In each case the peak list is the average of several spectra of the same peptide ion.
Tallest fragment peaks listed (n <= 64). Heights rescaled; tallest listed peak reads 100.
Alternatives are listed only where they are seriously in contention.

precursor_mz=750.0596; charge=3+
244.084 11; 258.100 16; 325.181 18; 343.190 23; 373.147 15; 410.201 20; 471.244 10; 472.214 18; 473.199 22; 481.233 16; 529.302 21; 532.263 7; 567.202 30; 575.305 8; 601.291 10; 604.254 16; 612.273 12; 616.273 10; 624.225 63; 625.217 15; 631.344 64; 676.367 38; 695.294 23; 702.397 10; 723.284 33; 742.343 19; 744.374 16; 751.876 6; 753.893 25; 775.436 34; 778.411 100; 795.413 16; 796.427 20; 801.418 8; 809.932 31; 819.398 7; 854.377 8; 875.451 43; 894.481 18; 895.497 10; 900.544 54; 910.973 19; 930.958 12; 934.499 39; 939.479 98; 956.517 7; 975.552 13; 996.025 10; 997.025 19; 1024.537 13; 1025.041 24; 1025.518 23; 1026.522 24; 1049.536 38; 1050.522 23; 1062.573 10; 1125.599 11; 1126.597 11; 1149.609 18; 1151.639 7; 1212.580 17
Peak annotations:
m/z 258.10: b3
m/z 410.20: b5-H2O
m/z 481.23: b6-H2O
m/z 529.30: y4
m/z 575.31: y10++
m/z 612.27: b7-H2O
m/z 676.37: y5
m/z 744.37: precursor-NH3+++
m/z 775.44: y6
m/z 801.42: y14-NH3++
m/z 809.93: y14++
m/z 875.45: y15++
m/z 910.97: y16++
m/z 930.96: y17-NH3++
m/z 939.48: y17++
m/z 975.55: y8
m/z 996.03: y18++
m/z 1024.54: y19++
m/z 1025.04: y19++ M+1
m/z 1062.57: y9
m/z 1149.61: y10
Candidate sequences:
1. EAGIGAMLNELSSTVVFERPK (confidence 0.99)
Mods: none
Elemental formula: C98H162N26O32S
Calculated monoisotopic mass: 2247.1569 Da
Order not shown by the fragments: E1-A2, L8-L11, T14-V15, E18-K21

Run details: The sample comes from Zea mays. Fragmentation by CID.